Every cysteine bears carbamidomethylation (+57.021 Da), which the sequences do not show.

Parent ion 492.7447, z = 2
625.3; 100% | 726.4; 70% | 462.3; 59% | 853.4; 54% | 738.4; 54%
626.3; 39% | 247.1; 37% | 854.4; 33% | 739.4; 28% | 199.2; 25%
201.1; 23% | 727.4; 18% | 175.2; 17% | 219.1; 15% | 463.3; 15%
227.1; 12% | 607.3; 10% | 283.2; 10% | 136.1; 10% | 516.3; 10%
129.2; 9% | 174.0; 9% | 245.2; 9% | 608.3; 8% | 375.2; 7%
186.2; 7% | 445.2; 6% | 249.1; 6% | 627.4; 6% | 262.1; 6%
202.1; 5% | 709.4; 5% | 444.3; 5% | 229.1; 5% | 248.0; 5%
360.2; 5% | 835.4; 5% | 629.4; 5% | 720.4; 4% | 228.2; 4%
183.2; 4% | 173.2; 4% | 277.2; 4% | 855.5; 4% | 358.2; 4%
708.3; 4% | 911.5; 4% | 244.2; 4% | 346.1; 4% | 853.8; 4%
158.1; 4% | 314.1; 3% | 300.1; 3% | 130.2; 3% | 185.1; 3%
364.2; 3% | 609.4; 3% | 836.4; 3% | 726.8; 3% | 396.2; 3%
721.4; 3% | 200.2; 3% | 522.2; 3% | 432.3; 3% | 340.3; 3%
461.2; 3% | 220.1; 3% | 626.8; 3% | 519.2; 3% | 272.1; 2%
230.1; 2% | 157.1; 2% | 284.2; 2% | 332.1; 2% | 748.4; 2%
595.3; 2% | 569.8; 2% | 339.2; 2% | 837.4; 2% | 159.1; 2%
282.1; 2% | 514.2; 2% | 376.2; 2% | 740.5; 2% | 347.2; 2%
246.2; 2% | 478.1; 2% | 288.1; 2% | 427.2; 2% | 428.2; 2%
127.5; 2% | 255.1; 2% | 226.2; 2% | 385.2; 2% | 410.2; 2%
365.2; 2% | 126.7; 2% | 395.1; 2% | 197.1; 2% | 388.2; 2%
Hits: {"MDIYSLSR": "secure, 99%"}
Modified residues: none | Molecular formula: C42H69N11O14S | Calculated monoisotopic mass: 983.4746 Da | Mass error: +0.2 ppm | Explained intensity: 55% | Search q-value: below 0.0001 | Protein: Dihydrolipoamide acetyltransferase component of pyruvate dehydrogenase complex (Tery_1831, Q114I7) | Residues: 316-323 | Organism: Trichodesmium erythraeum | Neutral mass: 983.475 Da | Residues whose order the peaks leave open: none
Peak annotations: {"136.1": "imm. Y", "157.1": "y1-H2O", "175.2": "y1", "219.1": "a2", "229.1": "b2-H2O", "244.2": "y2-H2O", "245.2": "y2-NH3", "247.1": "b2", "262.1": "y2", "332.1": "a3", "358.2": "y3-NH3", "360.2": "b3", "375.2": "y3", "376.2": "y3 13C", "444.3": "y4-H2O", "445.2": "y4-NH3", "462.3": "y4", "463.3": "y4 13C", "607.3": "y5-H2O", "625.3": "y5", "626.3": "y5 13C", "720.4": "y6-H2O", "738.4": "y6", "739.4": "y6 13C", "835.4": "y7-H2O", "853.4": "y7"}

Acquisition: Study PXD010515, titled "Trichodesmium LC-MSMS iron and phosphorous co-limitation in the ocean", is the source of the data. The sample was obtained from Trichodesmium erythraeum IMS101. Sample details: strain: IMS101. Protease for the digest: trypsin. Acquired on Orbitrap Fusion. The fragment scans are low resolution (about ±0.5 m/z).